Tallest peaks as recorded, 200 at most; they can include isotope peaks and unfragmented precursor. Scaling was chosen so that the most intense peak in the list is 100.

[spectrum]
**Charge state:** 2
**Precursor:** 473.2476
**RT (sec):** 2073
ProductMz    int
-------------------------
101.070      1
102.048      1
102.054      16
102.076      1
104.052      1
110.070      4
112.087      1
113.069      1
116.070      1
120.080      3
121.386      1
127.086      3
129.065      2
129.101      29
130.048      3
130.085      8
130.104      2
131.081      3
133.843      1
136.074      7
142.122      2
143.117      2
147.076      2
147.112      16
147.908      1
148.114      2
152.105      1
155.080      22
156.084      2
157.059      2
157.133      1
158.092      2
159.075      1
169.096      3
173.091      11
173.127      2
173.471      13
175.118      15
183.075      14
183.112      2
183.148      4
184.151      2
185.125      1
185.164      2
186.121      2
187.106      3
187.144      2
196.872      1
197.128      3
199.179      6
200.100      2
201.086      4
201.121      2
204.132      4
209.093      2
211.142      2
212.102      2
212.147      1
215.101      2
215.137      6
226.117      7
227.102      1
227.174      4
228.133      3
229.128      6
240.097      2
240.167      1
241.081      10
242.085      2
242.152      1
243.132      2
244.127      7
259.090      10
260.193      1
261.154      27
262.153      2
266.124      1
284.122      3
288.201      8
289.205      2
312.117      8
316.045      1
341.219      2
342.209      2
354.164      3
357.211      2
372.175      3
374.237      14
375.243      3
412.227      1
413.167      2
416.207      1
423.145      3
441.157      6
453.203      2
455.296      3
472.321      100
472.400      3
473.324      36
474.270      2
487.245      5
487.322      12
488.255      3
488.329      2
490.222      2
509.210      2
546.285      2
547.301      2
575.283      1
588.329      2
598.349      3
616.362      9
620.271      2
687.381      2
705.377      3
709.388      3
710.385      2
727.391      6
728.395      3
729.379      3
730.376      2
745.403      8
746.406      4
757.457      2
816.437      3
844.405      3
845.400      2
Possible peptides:
1. EAEELLNK (99%)
Modified residues: none; Calculated monoisotopic mass: 944.4815 Da; Precursor mass error: -0.9 ppm; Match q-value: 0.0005; Measured neutral mass: 944.481 Da; Order not shown by the fragments: none
Identified fragments:
a1 102.054
y1-18 129.101
y1-17 130.085
y1-18+i 130.104
y1 147.112
y1+i 148.114
a2 173.091
b2-18 183.075
b2 201.086
y2-17 244.127
y2 261.154
b3-18 312.117
int(EEL-18) 354.164
y3-17 357.211
int(EEL) 372.175
y3 374.237
y3+i 375.243
b4-18 441.157
y4 487.322
y4+i 488.329
y5-18 598.349
y5 616.362
y6-18 727.391
y6-18+i 728.395
y6 745.403
y6+i 746.406
y7 816.437

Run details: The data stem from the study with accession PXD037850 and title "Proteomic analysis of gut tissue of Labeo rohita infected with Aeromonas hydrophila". This one is from Labeo rohita. Sample conditions: material: intestine tissue; treatment: vehicle (PBS injection); time: 48 hours post infection. Enzymatic digestion was performed using trypsin. The instrument in this experiment was Orbitrap Fusion; ions were fragmented by HCD.